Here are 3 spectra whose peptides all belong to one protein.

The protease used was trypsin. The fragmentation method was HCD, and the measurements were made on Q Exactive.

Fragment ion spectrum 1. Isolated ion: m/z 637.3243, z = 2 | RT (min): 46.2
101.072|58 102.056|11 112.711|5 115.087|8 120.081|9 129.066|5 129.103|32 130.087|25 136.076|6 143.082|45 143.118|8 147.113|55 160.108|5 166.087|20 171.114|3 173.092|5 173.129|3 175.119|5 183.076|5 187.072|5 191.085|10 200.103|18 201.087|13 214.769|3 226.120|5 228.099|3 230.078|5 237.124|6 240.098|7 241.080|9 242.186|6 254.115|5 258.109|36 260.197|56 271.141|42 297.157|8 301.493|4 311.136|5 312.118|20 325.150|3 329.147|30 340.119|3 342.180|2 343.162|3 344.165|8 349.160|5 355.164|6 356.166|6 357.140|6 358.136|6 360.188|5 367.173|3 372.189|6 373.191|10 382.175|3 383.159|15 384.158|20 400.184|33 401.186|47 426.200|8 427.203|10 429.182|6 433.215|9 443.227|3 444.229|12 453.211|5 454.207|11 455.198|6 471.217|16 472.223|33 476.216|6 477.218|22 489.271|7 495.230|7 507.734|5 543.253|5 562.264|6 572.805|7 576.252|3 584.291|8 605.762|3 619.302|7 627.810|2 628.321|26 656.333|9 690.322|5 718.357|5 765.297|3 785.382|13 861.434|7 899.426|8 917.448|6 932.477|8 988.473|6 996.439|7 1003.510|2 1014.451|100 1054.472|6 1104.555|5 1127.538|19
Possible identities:
1. EREQLENDLK | secure
Peak labels:
1014.451: b8
101.072: Q immonium
260.197: y2
147.113: y1
129.103: y1-H2O
628.321: parent-H2O 2+
130.087: y1-NH3
1127.538: b9
785.382: b6
102.056: a1
656.333: b5
899.426: b7
572.805: y9 2+
996.439: b8-H2O
489.271: y4
242.186: y2-H2O
507.734: b8 2+
543.253: b4
343.162: internal NDL

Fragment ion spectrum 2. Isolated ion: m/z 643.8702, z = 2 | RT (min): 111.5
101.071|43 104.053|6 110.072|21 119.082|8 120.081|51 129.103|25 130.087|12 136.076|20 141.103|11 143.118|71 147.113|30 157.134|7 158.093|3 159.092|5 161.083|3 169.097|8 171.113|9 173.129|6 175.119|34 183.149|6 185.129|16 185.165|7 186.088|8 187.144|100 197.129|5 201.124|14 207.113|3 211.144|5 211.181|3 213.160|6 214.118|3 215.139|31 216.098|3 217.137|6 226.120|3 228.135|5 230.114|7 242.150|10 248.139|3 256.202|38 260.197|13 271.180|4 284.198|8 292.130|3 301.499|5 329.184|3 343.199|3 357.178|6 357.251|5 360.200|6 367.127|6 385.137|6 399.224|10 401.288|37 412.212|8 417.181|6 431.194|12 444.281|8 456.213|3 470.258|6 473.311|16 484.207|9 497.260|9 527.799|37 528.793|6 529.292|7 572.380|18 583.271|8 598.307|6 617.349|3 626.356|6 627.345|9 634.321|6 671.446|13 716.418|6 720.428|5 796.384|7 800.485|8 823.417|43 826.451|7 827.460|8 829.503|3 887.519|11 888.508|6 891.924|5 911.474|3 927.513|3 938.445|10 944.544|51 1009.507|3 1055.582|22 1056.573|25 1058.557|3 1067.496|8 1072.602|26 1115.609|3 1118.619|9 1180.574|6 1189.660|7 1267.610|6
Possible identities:
1. TLQGSEVVNVLK | secure
Peak labels:
187.144: a2
944.544: y9
101.071: Q immonium
527.799: y10-H2O 2+
215.139: b2
147.113: y1
1072.602: y10
129.103: y1-H2O
1055.582: y10-NH3
572.380: y5
473.311: y4
671.446: y6
260.197: y2
130.087: y1-NH3
887.519: y8
800.485: y7
197.129: b2-H2O
343.199: b3
927.513: y9-NH3

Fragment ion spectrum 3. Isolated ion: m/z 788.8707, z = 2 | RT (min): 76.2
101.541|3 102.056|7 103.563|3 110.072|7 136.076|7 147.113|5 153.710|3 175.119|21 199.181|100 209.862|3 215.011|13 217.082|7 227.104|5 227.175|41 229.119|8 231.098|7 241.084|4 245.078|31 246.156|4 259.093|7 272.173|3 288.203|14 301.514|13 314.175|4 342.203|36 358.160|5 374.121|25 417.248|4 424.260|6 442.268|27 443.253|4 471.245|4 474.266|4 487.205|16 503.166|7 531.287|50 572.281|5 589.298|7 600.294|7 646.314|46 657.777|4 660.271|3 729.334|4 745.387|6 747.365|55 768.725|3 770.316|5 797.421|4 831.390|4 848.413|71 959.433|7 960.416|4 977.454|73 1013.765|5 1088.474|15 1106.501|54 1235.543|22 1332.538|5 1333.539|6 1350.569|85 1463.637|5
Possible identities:
1. LLDEEETTDNELR | secure
Peak labels:
199.181: a2
1350.569: y11
977.454: y8
848.413: y7
747.365: y6
1106.501: y9
531.287: y4
646.314: y5
227.175: b2
342.203: b3
245.078: internal DE
374.121: internal DEE
1235.543: y10
175.119: y1
487.205: internal LDEE
288.203: y2
229.119: internal LD
217.082: internal TD
503.166: internal DEEE
231.098: internal ET
259.093: internal EE
102.056: E immonium
959.433: y8-H2O
600.294: b5
1333.539: y11-NH3
1463.637: y12
358.160: internal LDE
471.245: b4
241.084: internal EE-H2O
417.248: y3
729.334: b6
831.390: y7-NH3
443.253: a4

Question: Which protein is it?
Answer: Programmed cell death 6-interacting protein (PDCD6IP, Q5ZJ70, Gallus gallus).

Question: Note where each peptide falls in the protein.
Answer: LLDEEETTDNELR (461-473), TLQGSEVVNVLK (546-557), EREQLENDLK (569-578).

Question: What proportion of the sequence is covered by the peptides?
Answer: 35 of 882 residues covered (4%).